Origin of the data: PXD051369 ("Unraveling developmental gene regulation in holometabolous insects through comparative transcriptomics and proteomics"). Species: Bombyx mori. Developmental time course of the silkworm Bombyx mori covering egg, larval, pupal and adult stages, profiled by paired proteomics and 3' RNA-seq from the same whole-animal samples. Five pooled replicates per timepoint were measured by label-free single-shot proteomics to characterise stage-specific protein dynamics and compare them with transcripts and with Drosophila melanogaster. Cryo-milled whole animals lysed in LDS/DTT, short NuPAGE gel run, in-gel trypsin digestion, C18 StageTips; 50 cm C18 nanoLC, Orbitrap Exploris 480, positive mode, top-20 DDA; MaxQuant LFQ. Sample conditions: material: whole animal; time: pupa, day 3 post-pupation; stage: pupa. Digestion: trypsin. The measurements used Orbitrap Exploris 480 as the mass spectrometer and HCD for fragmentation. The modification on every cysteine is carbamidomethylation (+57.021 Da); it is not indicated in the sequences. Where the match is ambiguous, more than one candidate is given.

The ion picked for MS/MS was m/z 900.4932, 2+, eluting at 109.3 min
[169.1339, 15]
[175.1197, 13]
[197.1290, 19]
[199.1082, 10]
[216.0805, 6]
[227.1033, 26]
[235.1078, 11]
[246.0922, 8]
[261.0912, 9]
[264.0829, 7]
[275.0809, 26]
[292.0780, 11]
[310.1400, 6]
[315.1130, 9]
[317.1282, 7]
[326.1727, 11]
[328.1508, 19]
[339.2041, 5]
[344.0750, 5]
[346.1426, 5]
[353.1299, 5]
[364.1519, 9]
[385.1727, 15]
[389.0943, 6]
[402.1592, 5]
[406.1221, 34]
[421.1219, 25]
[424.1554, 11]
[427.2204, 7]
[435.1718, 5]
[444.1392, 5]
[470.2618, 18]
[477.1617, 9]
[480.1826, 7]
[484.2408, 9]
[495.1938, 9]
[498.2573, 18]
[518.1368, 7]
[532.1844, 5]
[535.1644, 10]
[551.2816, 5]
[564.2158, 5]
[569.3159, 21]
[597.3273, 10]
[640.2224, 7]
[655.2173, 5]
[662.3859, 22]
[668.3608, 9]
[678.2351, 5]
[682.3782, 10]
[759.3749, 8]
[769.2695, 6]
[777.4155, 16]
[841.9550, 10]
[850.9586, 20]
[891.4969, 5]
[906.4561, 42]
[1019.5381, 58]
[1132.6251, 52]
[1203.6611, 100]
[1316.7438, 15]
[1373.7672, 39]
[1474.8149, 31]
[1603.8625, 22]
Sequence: VPETGIALLEDSTSLVR
Match confidence: very strong, 99%
Modified residues: none
Precursor mass error: +2.3 ppm
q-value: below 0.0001
Protein's organism: Bombyx mori
Order not shown by the fragments: S12-V16
Annotated peaks: y1 +R (175.12), y6 (662.39), y7 +D (777.42), y8 +E (906.46), y9 +L (1019.54), y10 +L (1132.63), y11 +A (1203.66), y12 +I (1316.74), y13 +G (1373.77), y14 +T (1474.81), y15 +E (1603.86), y16 2+ +P (850.96), b2 +VP (197.13), b3 +E (326.17), b4 +T (427.22), b5 +G (484.24), b6 +I (597.33), b7 +A (668.36), y16-H2O 2+ (841.96), a2 (169.13), precursor-H2O 2+ (891.50), internal PE-CO (199.11), internal PE (227.10), internal PET-H2O (310.14), internal PET (328.15), internal PETG (385.17), internal PETGI (498.26)